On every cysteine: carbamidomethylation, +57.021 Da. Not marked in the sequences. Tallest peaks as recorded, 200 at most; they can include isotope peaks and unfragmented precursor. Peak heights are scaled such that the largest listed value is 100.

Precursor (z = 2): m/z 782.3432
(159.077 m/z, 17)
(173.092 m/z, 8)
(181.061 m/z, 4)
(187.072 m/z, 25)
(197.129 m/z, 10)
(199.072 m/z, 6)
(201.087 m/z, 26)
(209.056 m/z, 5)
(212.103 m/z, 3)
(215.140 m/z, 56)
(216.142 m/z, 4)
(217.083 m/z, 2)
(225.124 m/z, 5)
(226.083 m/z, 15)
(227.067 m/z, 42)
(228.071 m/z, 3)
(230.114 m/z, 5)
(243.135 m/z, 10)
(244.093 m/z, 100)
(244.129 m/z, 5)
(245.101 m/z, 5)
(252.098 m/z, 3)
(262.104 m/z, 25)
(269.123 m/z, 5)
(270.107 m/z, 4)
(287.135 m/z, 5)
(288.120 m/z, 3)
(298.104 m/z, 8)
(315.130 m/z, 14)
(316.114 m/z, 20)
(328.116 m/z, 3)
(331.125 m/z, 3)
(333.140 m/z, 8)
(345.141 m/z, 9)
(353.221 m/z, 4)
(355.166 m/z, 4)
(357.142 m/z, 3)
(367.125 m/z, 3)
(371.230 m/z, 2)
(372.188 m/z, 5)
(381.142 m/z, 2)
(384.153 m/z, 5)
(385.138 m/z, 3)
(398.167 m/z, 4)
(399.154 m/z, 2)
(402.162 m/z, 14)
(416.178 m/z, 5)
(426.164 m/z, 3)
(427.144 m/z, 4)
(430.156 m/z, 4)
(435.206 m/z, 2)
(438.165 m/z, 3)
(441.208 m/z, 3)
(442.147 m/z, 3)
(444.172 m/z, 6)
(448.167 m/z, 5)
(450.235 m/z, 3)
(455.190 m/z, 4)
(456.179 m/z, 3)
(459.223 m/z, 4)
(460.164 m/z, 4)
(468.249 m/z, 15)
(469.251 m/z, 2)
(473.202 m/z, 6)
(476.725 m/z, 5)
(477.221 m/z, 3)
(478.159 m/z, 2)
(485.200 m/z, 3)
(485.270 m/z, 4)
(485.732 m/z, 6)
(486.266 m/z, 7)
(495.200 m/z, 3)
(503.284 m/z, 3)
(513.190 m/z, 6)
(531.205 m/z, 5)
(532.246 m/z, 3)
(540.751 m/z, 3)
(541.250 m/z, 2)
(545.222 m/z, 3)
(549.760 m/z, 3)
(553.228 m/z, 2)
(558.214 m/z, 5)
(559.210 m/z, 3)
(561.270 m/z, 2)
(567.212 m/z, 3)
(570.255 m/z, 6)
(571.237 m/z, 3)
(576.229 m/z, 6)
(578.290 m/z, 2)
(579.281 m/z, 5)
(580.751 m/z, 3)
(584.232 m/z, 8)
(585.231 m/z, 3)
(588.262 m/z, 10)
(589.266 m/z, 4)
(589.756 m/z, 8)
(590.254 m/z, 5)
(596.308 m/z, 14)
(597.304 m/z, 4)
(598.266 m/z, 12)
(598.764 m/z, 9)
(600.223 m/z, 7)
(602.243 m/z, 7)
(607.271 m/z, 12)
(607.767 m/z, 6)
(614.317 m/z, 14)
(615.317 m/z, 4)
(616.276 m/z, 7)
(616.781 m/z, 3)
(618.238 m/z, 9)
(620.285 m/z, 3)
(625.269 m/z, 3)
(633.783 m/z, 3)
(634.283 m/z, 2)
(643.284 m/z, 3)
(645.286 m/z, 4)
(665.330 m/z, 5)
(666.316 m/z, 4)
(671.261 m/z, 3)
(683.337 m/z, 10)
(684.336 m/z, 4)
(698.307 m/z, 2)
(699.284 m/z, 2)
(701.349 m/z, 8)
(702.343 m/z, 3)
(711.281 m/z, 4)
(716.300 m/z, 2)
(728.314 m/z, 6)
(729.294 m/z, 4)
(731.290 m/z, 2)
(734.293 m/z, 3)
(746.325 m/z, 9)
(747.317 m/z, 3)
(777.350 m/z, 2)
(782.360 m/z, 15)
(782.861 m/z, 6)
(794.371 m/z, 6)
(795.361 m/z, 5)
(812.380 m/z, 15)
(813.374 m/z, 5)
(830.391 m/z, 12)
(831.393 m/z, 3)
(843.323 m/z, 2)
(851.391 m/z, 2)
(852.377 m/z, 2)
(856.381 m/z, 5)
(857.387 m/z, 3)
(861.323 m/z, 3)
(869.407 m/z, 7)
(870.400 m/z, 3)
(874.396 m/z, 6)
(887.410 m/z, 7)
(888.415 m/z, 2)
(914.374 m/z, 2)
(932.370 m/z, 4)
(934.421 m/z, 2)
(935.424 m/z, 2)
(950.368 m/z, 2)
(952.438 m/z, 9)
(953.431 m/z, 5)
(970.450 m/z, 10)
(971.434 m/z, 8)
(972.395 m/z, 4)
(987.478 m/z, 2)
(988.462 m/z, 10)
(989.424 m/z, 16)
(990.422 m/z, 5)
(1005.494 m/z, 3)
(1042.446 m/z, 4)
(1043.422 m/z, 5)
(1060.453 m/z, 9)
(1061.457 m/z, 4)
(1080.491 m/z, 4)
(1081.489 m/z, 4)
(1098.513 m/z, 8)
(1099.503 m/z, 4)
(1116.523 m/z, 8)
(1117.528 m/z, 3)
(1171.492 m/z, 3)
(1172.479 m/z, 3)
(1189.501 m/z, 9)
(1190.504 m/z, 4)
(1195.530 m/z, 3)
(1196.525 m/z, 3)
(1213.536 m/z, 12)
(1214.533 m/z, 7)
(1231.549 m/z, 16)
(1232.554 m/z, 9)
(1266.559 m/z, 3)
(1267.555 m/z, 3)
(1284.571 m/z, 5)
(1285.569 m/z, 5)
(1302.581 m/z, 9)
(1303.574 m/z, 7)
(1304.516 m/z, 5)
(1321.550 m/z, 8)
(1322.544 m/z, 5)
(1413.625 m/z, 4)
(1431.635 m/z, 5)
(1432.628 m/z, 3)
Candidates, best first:
1. EIKDQSEGTQDAEN, probability 99%
PTMs: none
Backbone bonds with an ion: 11 of 13
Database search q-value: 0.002
From protein: Heat shock protein 20.8 (Hsp20.8A, Q9GN07)
Residues: 172-185
Species: Bombyx mori
Observed mass: 1562.672 Da
Order not shown by the fragments: E1-I2, D4-Q5
Annotation: 159.077 -> int GT | 173.092 -> int AE-CO | 187.072 -> int EG | 199.072 -> int SE-H2O | 201.087 -> int AE | 212.103 -> int TQ-H2O | 215.140 -> a2+ | 216.142 -> a2+ isotope | 217.083 -> int SE | 225.124 -> b2-H2O+ | 230.114 -> int TQ | 243.135 -> b2+ | 244.093 -> y2-H2O+ | 244.129 -> int KD | 262.104 -> y2+ | 269.123 -> int GTQ-H2O | 270.107 -> int EGT-H2O | 287.135 -> int GTQ | 288.120 -> int EGT | 315.130 -> y3-H2O+ | 316.114 -> y3-NH3+ | 331.125 -> int DQS | 333.140 -> y3+ | 345.141 -> int QSE | 353.221 -> b3-H2O+ | 371.230 -> b3+ | 372.188 -> int KDQ | 402.162 -> int QSEG | 416.178 -> int EGTQ | 430.156 -> y4-H2O+ | 435.206 -> b8-H2O++ | 444.172 -> int QDAE | 448.167 -> y4+ | 459.223 -> int KDQS | 468.249 -> b4-H2O+ | 469.251 -> b4-H2O+ isotope | 485.270 -> int IKDQ | 485.732 -> b9-H2O++ | 549.760 -> b10-H2O++ | 558.214 -> y5-H2O+ | 576.229 -> y5+ | 596.308 -> b5-H2O+ | 607.271 -> b11-H2O++ | 614.317 -> b5+ | 615.317 -> b5+ isotope | 616.276 -> b11++ | 616.781 -> b11++ isotope | 643.284 -> b12-NH3++ | 683.337 -> b6-H2O+ | 684.336 -> b6-H2O+ isotope | 701.349 -> b6+ | 734.293 -> y7+ | 812.380 -> b7-H2O+ | 830.391 -> b7+ | 831.393 -> b7+ isotope | 869.407 -> b8-H2O+ | 887.410 -> b8+ | 888.415 -> b8+ isotope | 932.370 -> y9-H2O+ | 950.368 -> y9+ | 970.450 -> b9-H2O+ | 971.434 -> b9-NH3+ | 988.462 -> b9+ | 1098.513 -> b10-H2O+ | 1116.523 -> b10+ | 1117.528 -> b10+ isotope | 1213.536 -> b11-H2O+ | 1214.533 -> b11-H2O+ isotope | 1231.549 -> b11+ | 1232.554 -> b11+ isotope | 1284.571 -> b12-H2O+ | 1285.569 -> b12-H2O+ isotope | 1302.581 -> b12+ | 1303.574 -> b12+ isotope | 1304.516 -> y12-NH3+ | 1321.550 -> y12+ | 1322.544 -> y12+ isotope | 1413.625 -> b13-H2O+ | 1431.635 -> b13+ | 1432.628 -> b13+ isotope

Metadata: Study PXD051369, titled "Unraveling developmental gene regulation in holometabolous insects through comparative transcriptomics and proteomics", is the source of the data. Sample species: Bombyx mori. Experimental condition: material: whole animal; time: pupa, day 3 post-pupation; stage: pupa. The digestion used trypsin. Run on Orbitrap Exploris 480, fragmented with HCD.